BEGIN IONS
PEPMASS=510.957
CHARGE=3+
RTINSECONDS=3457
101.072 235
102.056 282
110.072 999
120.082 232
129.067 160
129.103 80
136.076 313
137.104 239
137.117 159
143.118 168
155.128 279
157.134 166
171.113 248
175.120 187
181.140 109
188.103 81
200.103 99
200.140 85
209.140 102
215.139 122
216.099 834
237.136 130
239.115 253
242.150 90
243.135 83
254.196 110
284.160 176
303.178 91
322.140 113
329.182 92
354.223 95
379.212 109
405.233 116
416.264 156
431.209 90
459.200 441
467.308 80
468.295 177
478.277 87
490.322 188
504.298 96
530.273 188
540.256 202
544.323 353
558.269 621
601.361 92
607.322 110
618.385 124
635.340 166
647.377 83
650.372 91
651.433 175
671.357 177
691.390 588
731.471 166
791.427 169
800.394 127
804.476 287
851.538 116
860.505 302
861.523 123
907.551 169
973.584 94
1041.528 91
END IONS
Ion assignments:
* 155.13 = y1 +K[Label:13C(6)15N(2)]
* 254.20 = y2 +V
* 490.32 = y4 +HV
* 618.39 = y5 +Q
* 731.47 = y6 +L
* 860.51 = y7 +E
* 973.58 = y8 +I
* 239.12 = b2 +HT
* 459.20 = b4 +GY
* 558.27 = b5 +V
* 671.36 = b6 +I
* 800.39 = b7 +E
* 1041.53 = b9 +LQ
* 137.12 = y1-H2O
* 601.36 = y5-NH3
* 540.26 = b5-H2O
* 530.27 = a5
* 322.14 = internal TGY
* 379.21 = internal LQH
* 478.28 = internal LQHV
* 101.07 = Imm-Q
* 102.06 = Imm-E
* 110.07 = Imm-H
* 136.08 = Imm-Y
Candidate: HTGYVIELQHVVK[Label:13C(6)15N(2)] (very high)
Formula: C64[13C]6H111N17[15N]2O19
Explained intensity: 46%
Bond coverage: 9 of 12
From protein: Glutamine--tRNA ligase (QARS1, P47897)
Protein positions: 640-652
Observed mass: 1529.849 Da
Residues the ladder does not order: H1-T2, G3-Y4, H10-V11

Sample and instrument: Source species: Homo sapiens. Sample conditions: strain: SNU-16; material: cells; health: stomach cancer; fraction: fraction 6. Digestion: trypsin. Mass spectrometer: Q Exactive. Fragmentation method: HCD.